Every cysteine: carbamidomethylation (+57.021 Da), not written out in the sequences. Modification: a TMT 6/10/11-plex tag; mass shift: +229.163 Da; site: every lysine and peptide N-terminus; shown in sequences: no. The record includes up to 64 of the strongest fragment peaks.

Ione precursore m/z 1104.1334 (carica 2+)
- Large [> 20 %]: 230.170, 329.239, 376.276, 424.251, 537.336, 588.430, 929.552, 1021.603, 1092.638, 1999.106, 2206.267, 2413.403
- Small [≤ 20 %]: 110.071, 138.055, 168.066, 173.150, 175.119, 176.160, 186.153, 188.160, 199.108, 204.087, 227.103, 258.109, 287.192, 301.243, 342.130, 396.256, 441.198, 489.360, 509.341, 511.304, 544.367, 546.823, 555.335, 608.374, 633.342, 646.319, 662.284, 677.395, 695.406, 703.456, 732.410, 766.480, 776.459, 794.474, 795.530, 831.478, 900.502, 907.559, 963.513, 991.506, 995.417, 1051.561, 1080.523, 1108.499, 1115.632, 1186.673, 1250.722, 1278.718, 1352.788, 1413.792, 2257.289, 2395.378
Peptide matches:
* GHIASVLNAWPEDVIK	secure
Modifications: only the fixed ones
Chemical formula: C96[13C]8H165N23[15N]2O27
Calculated mass: 2206.2516 Da
Precursor mass error: +0.3 ppm
Share of listed intensity explained: 56%
Protein's organism: Homo sapiens
Precursor neutral mass: 2206.252 Da
Order not shown by the fragments: P11-E12
Peaks accounted for: imm(H) (110.071), int PE-28 (199.108), int PE (227.103), whole tag (230.170), b1 (287.192), int PED (342.130), y1 (376.276), a2 (396.256), b2 (424.251), int PEDV (441.198), y2 (489.360), a3 (509.341), b8^2 (511.304), b3 (537.336), b9^2 (546.823), y3 (588.430), b4 (608.374), b5-18 (677.395), b5 (695.406), y4 (703.456), a6 (766.480), b6-18 (776.459), b6 (794.474), b7 (907.559), y6 (929.552), b8 (1021.603), b9 (1092.638), y7 (1115.632), y8 (1186.673), a10 (1250.722), b10 (1278.718), y10 (1413.792)

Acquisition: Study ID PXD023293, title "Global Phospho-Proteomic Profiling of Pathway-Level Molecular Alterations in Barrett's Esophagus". Organism: Homo sapiens. Recorded for this sample: material: esophageal biopsy; multiplexed: Barrett's esophagus, paired adjacent normal and non-Barrett's control biopsies. Protease used: trypsin. Instrument for these spectra: Q Exactive HF-X. The peak lists were processed by MaxQuant, which moves fragments of known charge to their 1+ m/z.